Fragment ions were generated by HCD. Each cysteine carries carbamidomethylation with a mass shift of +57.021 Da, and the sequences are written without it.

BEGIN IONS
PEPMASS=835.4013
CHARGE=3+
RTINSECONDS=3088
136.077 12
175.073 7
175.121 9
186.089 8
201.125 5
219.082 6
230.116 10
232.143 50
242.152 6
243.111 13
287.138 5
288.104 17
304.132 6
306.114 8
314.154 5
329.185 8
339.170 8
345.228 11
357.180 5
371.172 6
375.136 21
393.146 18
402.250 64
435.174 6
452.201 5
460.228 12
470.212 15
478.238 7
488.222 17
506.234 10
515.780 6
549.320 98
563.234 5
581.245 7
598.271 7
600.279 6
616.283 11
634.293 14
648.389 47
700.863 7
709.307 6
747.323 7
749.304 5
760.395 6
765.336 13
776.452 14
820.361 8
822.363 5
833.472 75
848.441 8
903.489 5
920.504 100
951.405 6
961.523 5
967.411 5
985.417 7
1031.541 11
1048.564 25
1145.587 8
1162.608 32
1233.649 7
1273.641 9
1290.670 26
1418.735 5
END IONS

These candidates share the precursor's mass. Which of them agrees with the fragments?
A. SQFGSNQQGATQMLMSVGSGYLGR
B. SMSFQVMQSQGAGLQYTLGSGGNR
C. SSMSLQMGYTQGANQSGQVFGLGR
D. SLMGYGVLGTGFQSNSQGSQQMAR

Selected: C, SSMSLQMGYTQGANQSGQVFGLGR.

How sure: near certain, 99%
Identified fragments: immonium Y 136.077 | b2 175.073 | y1 175.121 | int. QG 186.089 | int. SL 201.125 | int. SM 219.082 | int. TQ 230.116 | y2 232.143 | int. LQ 242.152 | int. NQ 243.111 | int. TQG 287.138 | b3-H2O 288.104 | b3 306.114 | int. SLQ 329.185 | y3 345.228 | int. QGAN 371.172 | b4-H2O 375.136 | b4 393.146 | y4 402.250 | int. MSLQ 460.228 | a5 478.238 | b5-H2O 488.222 | b5 506.234 | y10-H2O++ 515.780 | y5 549.320 | b6-H2O 616.283 | b6 634.293 | y6 648.389 | y14-H2O++ 700.863 | b7-H2O 747.323 | y15++ 760.395 | b7 765.336 | y7 776.452 | b8 822.363 | y8 833.472 | y9 920.504 | b9-H2O 967.411 | b9 985.417 | y10-NH3 1031.541 | y10 1048.564 | y11-NH3 1145.587 | y11 1162.608 | y12 1233.649 | y13-NH3 1273.641 | y13 1290.670 | y14 1418.735